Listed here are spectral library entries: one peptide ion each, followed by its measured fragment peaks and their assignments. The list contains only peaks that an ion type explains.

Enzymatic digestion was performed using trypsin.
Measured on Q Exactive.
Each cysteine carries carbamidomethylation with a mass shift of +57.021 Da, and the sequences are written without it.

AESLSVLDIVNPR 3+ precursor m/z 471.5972
173.09=23 a2, 173.13=21 int. SL-CO, 175.12=14 y1, 201.09=22 b2, 201.12=23 int. SL, 229.12=12 int. LD,
255.15=33 y2-NH3, 270.11=17 b3-H2O, 272.17=18 y2, 369.19=12 y3-NH3, 386.21=15 y3, 485.28=100 y4,
713.39=73 y6
Probability correct: 99%

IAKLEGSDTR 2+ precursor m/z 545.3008
112.09=2 R-NH3 immonium, 157.13=13 a2, 158.09=3 y1-NH3, 175.12=15 y1, 185.13=3 b2, 200.14=23 int. AK,
259.14=4 y2-NH3, 276.17=100 y2, 295.21=2 b3-H2O, 313.22=3 b3, 391.19=2 y3, 426.31=4 b4,
453.24=7 y8^2, 535.25=24 y5, 647.27=2 y6-NH3, 664.29=41 y6, 777.38=67 y7
Probability correct: 99%

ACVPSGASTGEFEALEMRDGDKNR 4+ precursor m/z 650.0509
102.06=23 E immonium, 120.08=62 F immonium, 157.10=33 int. PS-CO, 175.12=38 y1, 185.09=24 int. PS, 204.08=25 a2,
224.10=24 int. PSG-H2O, 232.08=100 b2, 242.11=18 int. PSG, 313.15=27 int. PSGA, 417.26=61 y3, 496.24=15 y8^2,
571.29=9 y5-H2O, 589.30=18 y5, 617.30=12 y10^2, 652.83=34 y11^2, 977.94=37 y17^2, 1085.49=46 y20^2,
1433.68=36 y12, 1580.75=42 y13, 1766.80=100 y15, 2082.96=97 y19
Probability correct: 99%